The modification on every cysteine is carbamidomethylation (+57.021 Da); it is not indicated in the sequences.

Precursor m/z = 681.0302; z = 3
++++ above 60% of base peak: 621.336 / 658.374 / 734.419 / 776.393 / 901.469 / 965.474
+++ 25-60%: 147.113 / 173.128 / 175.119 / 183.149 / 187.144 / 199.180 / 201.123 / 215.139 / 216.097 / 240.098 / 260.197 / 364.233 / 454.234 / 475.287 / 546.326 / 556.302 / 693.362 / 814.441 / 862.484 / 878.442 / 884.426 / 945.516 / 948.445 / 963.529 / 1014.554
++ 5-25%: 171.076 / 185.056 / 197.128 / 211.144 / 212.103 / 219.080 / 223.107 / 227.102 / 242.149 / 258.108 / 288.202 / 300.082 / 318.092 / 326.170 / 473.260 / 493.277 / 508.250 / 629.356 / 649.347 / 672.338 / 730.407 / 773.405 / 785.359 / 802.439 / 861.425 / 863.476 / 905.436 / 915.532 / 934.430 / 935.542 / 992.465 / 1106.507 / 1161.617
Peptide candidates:
1. LLHEQIQTLSGQM[+15.9949]ASQLK (99%)
Precursor mass error: +0.7 ppm
Backbone bonds with an ion: 13 of 17
Protein's organism: Danio rerio
Neutral mass: 2040.069 Da
Order taken from the database: L1-H3, G11-Q12, S15-Q16
Fragment matches: 965.474 = y9, 621.336 = b5, 734.419 = b6, 147.113 = y1, 945.516 = b8-H2O, 878.442 = y8, 199.180 = a2, 475.287 = y4, 693.362 = y6, 862.484 = b7, 814.441 = y8-CH4SO, 546.326 = y5, 963.529 = b8, 260.197 = y2, 364.233 = b3, 948.445 = y9-NH3, 508.250 = LHEQ internal, 493.277 = b4, 473.260 = b8-H2O^2
Apparently also in the isolation window: YSPLQDPSVVEK [z=2] - 658.374 = y6, 773.405 = y7, 901.469 = y8, 1014.554 = y9

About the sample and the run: Organism: Danio rerio. Experimental condition: material: whole brain homogenate. Proteins were proteolysed with trypsin. The data come from Q Exactive.